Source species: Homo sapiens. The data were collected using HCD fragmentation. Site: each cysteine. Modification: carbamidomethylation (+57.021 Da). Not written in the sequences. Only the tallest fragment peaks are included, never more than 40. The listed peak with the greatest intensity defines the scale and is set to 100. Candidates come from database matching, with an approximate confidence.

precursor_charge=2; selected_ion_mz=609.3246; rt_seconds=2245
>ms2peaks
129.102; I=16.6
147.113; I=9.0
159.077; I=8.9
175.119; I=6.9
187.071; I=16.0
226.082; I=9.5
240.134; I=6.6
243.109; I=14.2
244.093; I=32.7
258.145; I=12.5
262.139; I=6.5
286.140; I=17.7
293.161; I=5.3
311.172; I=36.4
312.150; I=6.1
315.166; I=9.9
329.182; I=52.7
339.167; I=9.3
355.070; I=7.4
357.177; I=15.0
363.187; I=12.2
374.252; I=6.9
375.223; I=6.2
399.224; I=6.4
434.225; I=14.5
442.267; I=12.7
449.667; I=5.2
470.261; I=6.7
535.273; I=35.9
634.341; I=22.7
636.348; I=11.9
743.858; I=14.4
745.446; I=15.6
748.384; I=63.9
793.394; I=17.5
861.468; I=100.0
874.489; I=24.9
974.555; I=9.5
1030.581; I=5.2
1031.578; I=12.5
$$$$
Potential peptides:
- AN(+0.98)GILNVTATDK 99%
Mods: deamidation on N2; Formula: C51H88N14O20; Error: +3.9 ppm; Neutral mass: 1216.635 Da; Order taken from the database: A1-N2
Peak annotations: {"y1-H2O": 129.102, "y1": 147.113, "a2": 159.077, "b2": 187.071, "b3-H2O": 226.082, "b3": 244.093, "y2": 262.139, "int. N(+0.98)GI": 286.140, "int. NVT": 315.166, "a4": 329.182, "b4-H2O": 339.167, "b4": 357.177, "y3": 363.187, "int. N(+0.98)GIL": 399.224, "y4": 434.225, "a5": 442.267, "b5": 470.261, "y5": 535.273, "y6": 634.341, "y7": 748.384, "y8": 861.468, "y9": 974.555, "y10": 1031.578}